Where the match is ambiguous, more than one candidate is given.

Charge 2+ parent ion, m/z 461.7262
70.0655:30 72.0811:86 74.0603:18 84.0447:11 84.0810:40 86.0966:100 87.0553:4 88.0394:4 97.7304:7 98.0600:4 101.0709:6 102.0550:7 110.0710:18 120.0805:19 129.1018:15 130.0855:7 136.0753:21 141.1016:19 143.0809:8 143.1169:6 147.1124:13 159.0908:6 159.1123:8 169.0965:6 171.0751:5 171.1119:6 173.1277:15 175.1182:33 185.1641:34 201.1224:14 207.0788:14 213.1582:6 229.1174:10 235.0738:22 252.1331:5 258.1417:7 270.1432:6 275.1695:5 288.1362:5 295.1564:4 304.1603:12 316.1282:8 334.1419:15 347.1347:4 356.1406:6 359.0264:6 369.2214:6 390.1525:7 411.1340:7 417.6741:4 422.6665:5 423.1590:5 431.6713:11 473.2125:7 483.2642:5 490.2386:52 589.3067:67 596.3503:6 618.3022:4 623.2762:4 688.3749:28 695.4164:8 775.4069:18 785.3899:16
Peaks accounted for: 72.0811 (imm. V), 589.3067 (y4), 490.2386 (y3), 175.1182 (y1), 688.3749 (y5), 235.0738 (b2), 775.4069 (y6), 334.1419 (b3), 207.0788 (a2), 304.1603 (y2), 84.0447 (imm. E-H2O), 316.1282 (b3-H2O), 473.2125 (y3-NH3), 102.0550 (imm. E), 159.0908 (imm. W), 270.1432 (b3-CH4SO), 171.0751 (b2-CH4SO), 295.1564 (y4^2+)
Matches:
- M[Oxidation]SVVWER	99%
Modified residues: oxidation on M1; Chemical formula: C40H63N11O12S; Calculated mass: 921.4378 Da; Precursor mass error: +0.0 ppm; Bonds covered: 6 of 6; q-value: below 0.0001; Protein match: Dihydropyrimidinase-related protein 5 (Dpysl5, Q9EQF6); Location: 355-361; Protein's organism: Mus musculus; Measured neutral mass: 921.438 Da; Order taken from the database: none

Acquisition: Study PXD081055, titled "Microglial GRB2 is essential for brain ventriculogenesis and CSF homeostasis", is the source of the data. Taxon: Mus musculus. Recorded for this sample: material: whole brain; genotype: wild type (Grb2 fl/fl control). Digest: trypsin. Instrument: Q Exactive Plus; fragmentation: HCD.